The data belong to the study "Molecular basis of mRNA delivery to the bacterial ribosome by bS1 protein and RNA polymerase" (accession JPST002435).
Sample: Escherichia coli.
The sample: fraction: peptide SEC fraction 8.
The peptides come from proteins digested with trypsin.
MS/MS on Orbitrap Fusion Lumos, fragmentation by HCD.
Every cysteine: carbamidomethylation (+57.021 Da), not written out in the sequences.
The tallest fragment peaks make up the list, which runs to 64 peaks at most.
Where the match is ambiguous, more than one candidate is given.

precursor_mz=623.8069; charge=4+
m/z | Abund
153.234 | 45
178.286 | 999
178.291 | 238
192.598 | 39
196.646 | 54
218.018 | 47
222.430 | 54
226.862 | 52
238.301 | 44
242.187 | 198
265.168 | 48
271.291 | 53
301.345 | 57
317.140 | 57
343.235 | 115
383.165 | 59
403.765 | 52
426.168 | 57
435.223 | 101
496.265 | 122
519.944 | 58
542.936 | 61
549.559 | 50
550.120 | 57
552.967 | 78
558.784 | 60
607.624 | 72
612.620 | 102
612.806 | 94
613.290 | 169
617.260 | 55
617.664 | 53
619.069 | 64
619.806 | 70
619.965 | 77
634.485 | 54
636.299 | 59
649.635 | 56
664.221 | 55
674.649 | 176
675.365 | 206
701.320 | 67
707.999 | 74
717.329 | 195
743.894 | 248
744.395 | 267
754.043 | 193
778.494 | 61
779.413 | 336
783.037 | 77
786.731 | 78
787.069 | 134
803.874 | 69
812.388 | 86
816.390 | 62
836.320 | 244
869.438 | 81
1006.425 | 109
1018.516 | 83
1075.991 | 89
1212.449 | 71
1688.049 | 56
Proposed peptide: RCPFCDVAHGRPVAPDANEPVK, probability 0.90
Molecular formula: C106H166N34O32S2 | Monoisotopic mass: 2491.1849 Da | Mass error: +5.5 ppm | Share of listed intensity explained: 37% | Backbone bonds with an ion: 9 of 21 | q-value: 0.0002 | Residues the ladder does not order: R1-C2, P3-D6, G10-A14, P15-D16, N18-E19, P20-K22
Explained peaks:
  343.235 y3
  869.438 y8
  435.223 y8++
  675.365 y13++
  743.894 y14++
  496.265 y14+++
  779.413 y15++
  519.944 y15+++
  552.967 y16+++
  317.140 b2
  836.320 b6
  1006.425 b8
  812.388 b14++
  612.620 b16+++
  636.299 b17+++
  717.329 b19+++
  803.874 b14-NH3++
  744.395 y14++ 13C